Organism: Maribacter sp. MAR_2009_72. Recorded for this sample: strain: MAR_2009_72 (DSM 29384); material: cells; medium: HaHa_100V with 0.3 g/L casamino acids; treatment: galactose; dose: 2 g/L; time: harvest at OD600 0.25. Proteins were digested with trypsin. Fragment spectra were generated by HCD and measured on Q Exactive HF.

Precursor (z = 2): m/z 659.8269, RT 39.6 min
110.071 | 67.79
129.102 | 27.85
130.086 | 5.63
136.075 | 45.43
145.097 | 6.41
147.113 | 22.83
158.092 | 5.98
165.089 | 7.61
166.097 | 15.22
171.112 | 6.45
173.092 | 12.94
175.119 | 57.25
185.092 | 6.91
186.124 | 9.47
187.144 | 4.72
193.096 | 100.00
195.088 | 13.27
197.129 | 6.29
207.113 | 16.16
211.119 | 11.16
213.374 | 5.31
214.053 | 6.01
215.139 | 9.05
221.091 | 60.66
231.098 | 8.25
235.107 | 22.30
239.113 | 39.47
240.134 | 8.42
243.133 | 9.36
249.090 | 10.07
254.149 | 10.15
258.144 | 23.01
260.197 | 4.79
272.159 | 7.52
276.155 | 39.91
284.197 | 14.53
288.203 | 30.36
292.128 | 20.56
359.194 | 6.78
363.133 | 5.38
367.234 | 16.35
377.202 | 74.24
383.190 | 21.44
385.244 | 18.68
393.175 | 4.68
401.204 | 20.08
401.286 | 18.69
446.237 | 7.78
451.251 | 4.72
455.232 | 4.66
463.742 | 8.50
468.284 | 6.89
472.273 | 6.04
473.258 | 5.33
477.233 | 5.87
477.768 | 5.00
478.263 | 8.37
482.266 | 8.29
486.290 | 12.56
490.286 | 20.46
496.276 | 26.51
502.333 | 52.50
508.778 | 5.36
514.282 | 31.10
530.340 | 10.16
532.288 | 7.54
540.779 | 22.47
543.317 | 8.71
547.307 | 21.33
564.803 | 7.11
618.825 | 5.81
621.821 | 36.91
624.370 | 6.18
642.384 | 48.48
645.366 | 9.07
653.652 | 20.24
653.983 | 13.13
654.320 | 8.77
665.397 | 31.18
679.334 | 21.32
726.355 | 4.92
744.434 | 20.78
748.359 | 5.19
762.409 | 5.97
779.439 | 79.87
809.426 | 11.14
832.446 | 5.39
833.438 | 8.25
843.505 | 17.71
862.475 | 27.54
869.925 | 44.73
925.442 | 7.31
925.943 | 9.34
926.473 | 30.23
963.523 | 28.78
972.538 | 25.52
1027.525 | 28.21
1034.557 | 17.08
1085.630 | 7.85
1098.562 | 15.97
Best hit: GYATM(ox)NYTIIR 99%
Calculated mass: 1317.6387 Da
Precursor error: +0.4 ppm
Intensity explained: 38%
Backbone bonds with an ion: 9 of 10
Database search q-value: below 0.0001
Assigned peaks: imm(Y) at 136.075, y1-NH3 at 158.092, y1 at 175.119, a2 at 193.096, b2 at 221.091, y2 at 288.203, b3 at 292.128, internal TM(ox)N at 363.133, b4 at 393.175, y3 at 401.286, y7-NH3++ at 455.232, y7++ at 463.742, y4 at 502.333, y9-H2O++ at 540.779, y5 at 665.397, y6-NH3 at 762.409, y6 at 779.439, y7-CH4SO at 862.475, y7 at 926.473, y8-CH4SO at 963.523, y8 at 1027.525, y9-CH4SO at 1034.557, y9 at 1098.562